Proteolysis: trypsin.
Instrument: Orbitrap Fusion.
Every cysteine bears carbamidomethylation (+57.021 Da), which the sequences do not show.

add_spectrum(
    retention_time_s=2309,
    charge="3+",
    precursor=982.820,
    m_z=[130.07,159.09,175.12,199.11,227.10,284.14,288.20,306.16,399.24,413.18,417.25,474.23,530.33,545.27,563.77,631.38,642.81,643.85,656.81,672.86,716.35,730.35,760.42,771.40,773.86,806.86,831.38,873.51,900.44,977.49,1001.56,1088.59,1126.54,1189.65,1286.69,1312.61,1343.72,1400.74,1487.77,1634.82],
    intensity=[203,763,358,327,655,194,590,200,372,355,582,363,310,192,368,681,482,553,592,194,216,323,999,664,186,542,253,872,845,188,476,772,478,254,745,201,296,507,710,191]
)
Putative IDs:
1. RLEKEDEPEWFSGGPTSQLETIELR: firm
Chemical formula: C129H200N34O45; Cleavages seen: 19 of 24; Residues whose order the peaks leave open: R1-E3, K4-D6, P8-E9
Peak identities: 760.42 y6; 873.51 y7; 900.44 b7; 1088.59 y9; 159.09 immonium W; 1286.69 y11; 1487.77 y14; 631.38 y5; 771.40 b6; 227.10 int. EP; 656.81 b10²⁺; 288.20 y2; 417.25 y3; 643.85 y11²⁺; 1400.74 y13; 1126.54 b9; 1001.56 y8; 399.24 b3; 563.77 b9²⁺; 175.12 y1; 413.18 int. PEW; 199.11 int. PT; 730.35 b11²⁺; 530.33 y4; 1343.72 y12; 1189.65 y10; 1312.61 b10; 773.86 b12²⁺